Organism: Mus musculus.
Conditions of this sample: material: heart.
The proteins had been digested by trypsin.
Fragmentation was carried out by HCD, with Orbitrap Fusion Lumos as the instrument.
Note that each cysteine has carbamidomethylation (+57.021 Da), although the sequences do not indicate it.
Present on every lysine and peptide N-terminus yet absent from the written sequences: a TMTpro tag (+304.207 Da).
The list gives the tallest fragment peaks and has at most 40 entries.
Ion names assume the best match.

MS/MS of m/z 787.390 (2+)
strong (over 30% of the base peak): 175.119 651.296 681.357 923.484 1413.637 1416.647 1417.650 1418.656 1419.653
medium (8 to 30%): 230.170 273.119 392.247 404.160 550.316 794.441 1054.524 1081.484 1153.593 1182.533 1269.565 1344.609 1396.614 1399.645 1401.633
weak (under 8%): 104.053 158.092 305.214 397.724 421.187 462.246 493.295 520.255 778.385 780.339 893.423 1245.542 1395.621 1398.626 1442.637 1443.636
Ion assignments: y1 +R at 175.119 | y3 +MD at 421.187 | y4 +V at 520.255 | y5 +M at 651.296 | y6 +E at 780.339 | y7 +I at 893.423 | y9 +GM at 1081.484 | y10 +T at 1182.533 | b1 +S at 392.247 | b2 +T at 493.295 | b3 +G at 550.316 | b4 +M at 681.357 | b5 +I at 794.441 | b6 +E at 923.484 | b7 +M at 1054.524 | b8 +V at 1153.593 | y1-NH3 at 158.092 | y2-NH3 at 273.119 | y3-NH3 at 404.160 | prec-H2O^2 at 778.385 | imm. M at 104.053 | tag ion at 305.214
Sequences that fit:
  STGMIEMVMDR	0.99
Modifications: only the fixed ones; Chemical formula: C58[13C]7H113N15[15N]2O21S3; Explained intensity: 44%; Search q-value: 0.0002; Organism: Mus musculus; Order taken from the database: M9-D10